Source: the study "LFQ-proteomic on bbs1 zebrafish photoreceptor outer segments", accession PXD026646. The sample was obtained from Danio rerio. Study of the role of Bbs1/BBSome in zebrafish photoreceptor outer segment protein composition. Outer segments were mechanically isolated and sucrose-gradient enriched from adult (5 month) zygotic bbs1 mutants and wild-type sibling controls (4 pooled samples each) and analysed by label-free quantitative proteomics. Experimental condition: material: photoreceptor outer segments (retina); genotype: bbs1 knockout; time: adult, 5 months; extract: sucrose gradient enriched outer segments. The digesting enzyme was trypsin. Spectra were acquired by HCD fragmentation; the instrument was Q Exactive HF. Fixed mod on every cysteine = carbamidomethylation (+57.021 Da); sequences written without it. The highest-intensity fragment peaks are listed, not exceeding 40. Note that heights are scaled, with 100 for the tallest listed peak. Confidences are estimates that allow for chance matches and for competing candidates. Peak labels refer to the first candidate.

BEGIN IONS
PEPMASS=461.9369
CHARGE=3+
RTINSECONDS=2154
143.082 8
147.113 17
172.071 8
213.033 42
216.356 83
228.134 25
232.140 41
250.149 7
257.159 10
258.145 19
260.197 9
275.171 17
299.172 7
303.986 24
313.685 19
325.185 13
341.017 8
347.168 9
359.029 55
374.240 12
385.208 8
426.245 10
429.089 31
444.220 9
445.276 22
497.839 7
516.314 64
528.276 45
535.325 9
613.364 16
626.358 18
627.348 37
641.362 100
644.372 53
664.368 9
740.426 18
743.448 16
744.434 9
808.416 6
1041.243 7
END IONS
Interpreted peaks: {"641.362": "b6+", "516.314": "y5+", "644.372": "y6+", "528.276": "b5+", "627.348": "y6-NH3+", "228.134": "internal VQ", "445.276": "y4+", "258.145": "y2-NH3+", "740.426": "b7+", "147.113": "y1+", "275.171": "y2+", "743.448": "y7+", "613.364": "a6+", "374.240": "y3+", "257.159": "b2+", "385.208": "internal DVGI", "143.082": "internal AA", "250.149": "y5-NH3++", "299.172": "internal VQA"}
Top candidate: KQDVGIVQAAVQK (99%)
Elemental formula: C60H106N18O19 | Bond coverage: 9 of 12 | Precursor neutral mass: 1382.789 Da